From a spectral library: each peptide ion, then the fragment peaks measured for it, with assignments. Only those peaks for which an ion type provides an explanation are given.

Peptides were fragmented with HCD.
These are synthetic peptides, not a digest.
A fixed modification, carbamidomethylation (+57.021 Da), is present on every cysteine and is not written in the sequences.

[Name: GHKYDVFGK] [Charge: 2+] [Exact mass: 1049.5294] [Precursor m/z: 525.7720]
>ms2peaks
129.102[20] <y1-H2O>
147.113[8] <y1>
167.093[11] <a2>
186.124[4] <y2-H2O>
195.088[100] <b2>
204.134[16] <y2>
323.183[21] <b3>
351.203[11] <y3>
428.732[4] <y7++>
450.272[24] <y4>
452.722[3] <b8++>
486.246[7] <b4>
497.262[15] <y8++>
516.772[47] <precursor-H2O++>
565.302[7] <y5>
601.273[20] <b5>
700.339[10] <b6>
710.358[2] <y6-H2O>
728.361[53] <y6>
847.414[14] <b7>
856.456[85] <y7>
P(correct): 0.99

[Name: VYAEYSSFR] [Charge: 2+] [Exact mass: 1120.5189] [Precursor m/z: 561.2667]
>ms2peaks
136.076[11] <immonium Y>
201.087[3] <internal-AE>
235.144[63] <a2>
263.139[50] <b2>
322.187[1] <y2>
334.176[14] <b3>
364.151[3] <internal-YAE>
409.219[4] <y3>
430.200[3] <y7++>
435.224[3] <a4>
463.219[8] <b4>
496.252[14] <y4>
511.733[10] <y8++>
527.213[1] <internal-YAEY>
552.261[2] <precursor-H2O++>
598.288[2] <a5>
626.284[2] <b5>
659.315[25] <y5>
788.358[24] <y6>
841.385[2] <y7-H2O>
859.394[100] <y7>
1022.458[12] <y8>
P(correct): 0.99

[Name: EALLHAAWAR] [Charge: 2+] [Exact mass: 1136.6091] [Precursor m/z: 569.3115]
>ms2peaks
110.071[17] <immonium H>
158.092[1] <y1-NH3>
173.092[8] <a2>
175.119[11] <y1>
183.077[6] <b2-H2O>
185.129[1] <internal-AL>
199.180[3] <internal-LL-CO>
201.087[39] <b2>
209.104[5] <internal-HA>
223.156[3] <internal-LH-CO>
227.175[1] <internal-LL>
229.130[2] <y2-NH3>
246.156[5] <y2>
251.150[7] <internal-LH>
280.141[2] <internal-HAA>
286.176[1] <a3>
296.160[8] <b3-H2O>
314.171[33] <b3>
322.187[2] <internal-LHA>
356.188[66] <y6++>
364.234[2] <internal-LLH>
399.262[2] <a4>
412.730[21] <y7++>
415.209[2] <y3-NH3>
427.257[2] <b4>
432.236[8] <y3>
435.268[1] <internal-ALLH>
466.221[1] <internal-HAAW>
469.272[15] <y8++>
503.273[28] <y4>
504.791[10] <y9++>
536.321[6] <a5>
546.303[6] <b5-H2O>
557.288[2] <y5-NH3>
560.307[47] <precursor-H2O++>
564.313[8] <b5>
574.309[78] <y5>
607.356[1] <a6>
617.343[3] <b6-H2O>
635.353[4] <b6>
688.377[3] <b7-H2O>
694.344[3] <y6-NH3>
706.388[3] <b7>
711.368[100] <y6>
824.453[35] <y7>
892.465[2] <b8>
937.534[10] <y8>
945.497[1] <b9-H2O>
P(correct): 0.99

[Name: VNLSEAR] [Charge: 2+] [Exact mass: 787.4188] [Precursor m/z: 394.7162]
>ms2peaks
112.087[4] <immonium R-NH3>
157.109[2] <y1-H2O>
158.092[20] <y1-NH3>
173.129[2] <internal-LS-CO>
175.119[51] <y1>
183.076[2] <internal-EA-H2O>
183.113[9] <internal-LS-H2O>
186.124[15] <a2>
189.087[4] <internal-SE-CO>
197.092[26] <b2-NH3>
199.071[2] <internal-SE-H2O>
200.139[21] <internal-NL-CO>
201.088[2] <internal-EA>
201.123[4] <internal-LS>
214.119[41] <b2>
217.082[13] <internal-SE>
228.134[10] <internal-NL>
229.130[28] <y2-NH3>
246.156[100] <y2>
288.119[7] <internal-SEA>
297.156[6] <internal-NLS-H2O>
312.155[6] <internal-LSE-H2O>
315.166[4] <internal-NLS>
330.166[3] <internal-LSE>
357.188[6] <y3-H2O>
358.171[5] <y3-NH3>
375.199[23] <y3>
444.218[4] <y4-H2O>
445.204[10] <y4-NH3>
462.231[66] <y4>
557.305[5] <y5-H2O>
558.291[5] <y5-NH3>
575.315[56] <y5>
671.348[3] <y6-H2O>
672.332[35] <y6-NH3>
689.358[44] <y6>
P(correct): 0.99